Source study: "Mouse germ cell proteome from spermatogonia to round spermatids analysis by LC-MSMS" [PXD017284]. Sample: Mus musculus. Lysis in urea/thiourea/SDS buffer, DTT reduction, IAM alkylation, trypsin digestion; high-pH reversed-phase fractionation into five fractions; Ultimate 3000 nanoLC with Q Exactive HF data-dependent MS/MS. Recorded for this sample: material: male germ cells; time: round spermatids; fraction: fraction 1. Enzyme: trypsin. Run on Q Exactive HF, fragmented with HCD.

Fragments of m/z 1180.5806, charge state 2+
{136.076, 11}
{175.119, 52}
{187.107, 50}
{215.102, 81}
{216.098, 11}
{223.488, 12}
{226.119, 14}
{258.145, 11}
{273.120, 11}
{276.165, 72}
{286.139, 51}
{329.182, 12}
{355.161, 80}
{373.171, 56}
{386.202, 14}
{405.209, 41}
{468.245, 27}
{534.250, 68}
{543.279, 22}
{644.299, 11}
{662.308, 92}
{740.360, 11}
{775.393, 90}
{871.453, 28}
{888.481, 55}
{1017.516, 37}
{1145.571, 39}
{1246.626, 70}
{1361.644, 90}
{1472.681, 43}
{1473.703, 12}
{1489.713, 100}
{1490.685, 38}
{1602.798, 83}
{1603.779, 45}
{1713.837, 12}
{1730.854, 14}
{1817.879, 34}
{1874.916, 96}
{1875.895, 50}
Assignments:
  175.12 y1
  276.17 y2
  405.21 y3
  534.25 y4
  662.31 y5
  775.39 y6
  888.48 y7
  1017.52 y8
  1145.57 y9
  1246.63 y10
  1361.64 y11
  1489.71 y12
  1602.80 y13
  1730.85 y14
  1817.88 y15
  1874.92 y16
  215.10 b2
  286.14 b3
  373.17 b4
  543.28 b6
  871.45 b9
  1472.68 b14
  644.30 y5-H2O
  1713.84 y14-NH3
  355.16 b4-H2O
  468.25 b5-H2O
  740.36 b8-H2O
  187.11 a2
  258.15 a3
  216.10 internal-SQ
  273.12 internal-GSQ
  329.18 internal-SQL
  386.20 internal-LGSQ
Assignment: DVASLGSQLQDTQELLQEETR (confident)
PTMs: none; Formula: C97H162N28O40; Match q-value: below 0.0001; Species: Mus musculus